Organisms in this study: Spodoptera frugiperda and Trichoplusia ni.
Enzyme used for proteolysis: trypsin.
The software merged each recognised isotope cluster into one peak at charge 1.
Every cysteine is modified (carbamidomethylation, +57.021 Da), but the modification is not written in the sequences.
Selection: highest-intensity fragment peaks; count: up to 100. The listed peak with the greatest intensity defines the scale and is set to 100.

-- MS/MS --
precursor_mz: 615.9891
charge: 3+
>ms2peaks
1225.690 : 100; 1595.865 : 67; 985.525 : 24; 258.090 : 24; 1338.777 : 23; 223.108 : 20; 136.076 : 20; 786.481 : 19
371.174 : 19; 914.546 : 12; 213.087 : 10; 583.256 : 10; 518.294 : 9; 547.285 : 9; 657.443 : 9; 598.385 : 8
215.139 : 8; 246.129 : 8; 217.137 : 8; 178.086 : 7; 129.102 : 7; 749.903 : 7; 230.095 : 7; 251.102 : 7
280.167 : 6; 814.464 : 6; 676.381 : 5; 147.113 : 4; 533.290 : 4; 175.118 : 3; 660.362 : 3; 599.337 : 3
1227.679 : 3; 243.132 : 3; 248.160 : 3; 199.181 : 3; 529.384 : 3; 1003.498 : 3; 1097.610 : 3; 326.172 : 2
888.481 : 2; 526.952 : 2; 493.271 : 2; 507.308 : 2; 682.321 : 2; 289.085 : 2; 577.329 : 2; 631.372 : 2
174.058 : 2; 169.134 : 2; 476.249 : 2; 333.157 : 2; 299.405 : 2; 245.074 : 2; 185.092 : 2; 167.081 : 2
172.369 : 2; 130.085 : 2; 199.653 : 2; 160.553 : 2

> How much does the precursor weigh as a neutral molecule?
Take the m/z, subtract 1.00728, multiply what remains by 3, and you get 1844.945 Da.

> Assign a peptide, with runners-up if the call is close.
YSPCLPDVQEQLIRK
Conf.: 99%

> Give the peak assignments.
147.113 y1; 529.384 y4; 657.443 y5; 786.481 y6; 914.546 y7; 507.308 y8^2+; 1225.690 y10; 1338.777 y11; 749.903 y12^2+; 1595.865 y13; 251.102 b2; 129.102 y1-H2O; 130.085 y1-NH3; 223.108 a2; 167.081 int SP-H2O; 185.092 int SP; 213.087 int PD; 230.095 int PC-CO; 258.090 int PC; 326.172 int LPD; 371.174 int PCL; 583.256 int PCLPD; 682.321 int PCLPDV; 136.076 immonium Y

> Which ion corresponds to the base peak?
m/z 1225.690, ion y10, the last 10 residues (PDVQEQLIRK), charge 1+.

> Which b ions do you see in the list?
b2.